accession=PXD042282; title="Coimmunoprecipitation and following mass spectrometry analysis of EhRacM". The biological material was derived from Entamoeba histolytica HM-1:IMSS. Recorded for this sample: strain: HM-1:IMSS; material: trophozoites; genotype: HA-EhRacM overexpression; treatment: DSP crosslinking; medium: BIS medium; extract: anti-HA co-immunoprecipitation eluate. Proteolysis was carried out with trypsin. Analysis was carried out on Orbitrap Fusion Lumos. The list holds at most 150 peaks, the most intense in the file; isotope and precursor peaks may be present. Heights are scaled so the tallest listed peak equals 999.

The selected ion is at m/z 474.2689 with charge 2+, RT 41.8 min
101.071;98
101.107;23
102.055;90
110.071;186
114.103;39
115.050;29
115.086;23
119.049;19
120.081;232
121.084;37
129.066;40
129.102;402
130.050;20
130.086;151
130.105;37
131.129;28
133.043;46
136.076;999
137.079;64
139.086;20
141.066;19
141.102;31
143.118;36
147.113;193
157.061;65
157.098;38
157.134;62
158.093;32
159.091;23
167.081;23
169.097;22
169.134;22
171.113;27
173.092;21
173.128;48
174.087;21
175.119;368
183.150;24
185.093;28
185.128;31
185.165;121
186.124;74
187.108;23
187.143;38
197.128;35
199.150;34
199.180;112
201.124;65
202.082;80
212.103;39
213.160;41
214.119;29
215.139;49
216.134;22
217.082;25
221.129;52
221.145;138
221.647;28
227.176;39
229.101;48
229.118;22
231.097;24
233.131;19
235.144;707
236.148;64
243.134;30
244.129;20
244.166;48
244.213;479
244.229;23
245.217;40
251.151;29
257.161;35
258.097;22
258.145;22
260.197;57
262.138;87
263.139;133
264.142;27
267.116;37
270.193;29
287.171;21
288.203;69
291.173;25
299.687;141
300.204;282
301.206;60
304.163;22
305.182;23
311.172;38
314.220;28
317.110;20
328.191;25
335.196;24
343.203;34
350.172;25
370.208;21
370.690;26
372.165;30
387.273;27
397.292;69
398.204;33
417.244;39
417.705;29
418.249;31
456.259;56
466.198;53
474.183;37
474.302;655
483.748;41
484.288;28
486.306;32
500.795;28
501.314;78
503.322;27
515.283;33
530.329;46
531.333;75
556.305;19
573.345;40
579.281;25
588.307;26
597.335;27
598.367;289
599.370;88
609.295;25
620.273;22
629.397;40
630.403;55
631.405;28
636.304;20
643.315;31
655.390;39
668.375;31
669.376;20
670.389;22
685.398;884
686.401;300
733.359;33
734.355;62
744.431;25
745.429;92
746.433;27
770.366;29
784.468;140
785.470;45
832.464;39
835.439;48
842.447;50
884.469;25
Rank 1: YVSPNVIR
Est. probability: 0.99
Formula: C43H70N12O12
Theoretical neutral mass: 946.5236 Da
Error: -0.4 ppm
Matched intensity: 44%
Protein: Ribosome biogenesis protein, putative (EHI_175090, C4LZN4)
Protein's organism: Entamoeba histolytica
Observed mass: 946.523 Da
What each peak is: imm. Y (136.076); imm. Y iso1 (137.079); int(SP-CO) (157.098); y1-NH3 (158.093); int(SP-H2O) (167.081); int(VS-H2O) (169.097); y1 (175.119); int(SP) (185.093); int(VI-CO) (185.165); int(NV-CO) (186.124); int(VS) (187.108); int(PN) (212.103); int(VI) (213.160); int(NV) (214.119); a2 (235.144); a2 iso1 (236.148); b2 (263.139); b2 iso1 (264.142); y2-H2O (270.193); y2 (288.203); y5-NH3++ (291.173); y5++ (299.687); int(PNV) (311.172); y6++ (343.203); b3 (350.172); y3 (387.273); int(VSPN) (398.204); y4-NH3 (484.288); y4 (501.314); y5 (598.367); y5 iso1 (599.370); b6-NH3 (643.315); y6-NH3 (668.375); y6-NH3 iso1 (669.376); y6 (685.398); y6 iso1 (686.401); y7 (784.468); y7 iso1 (785.470)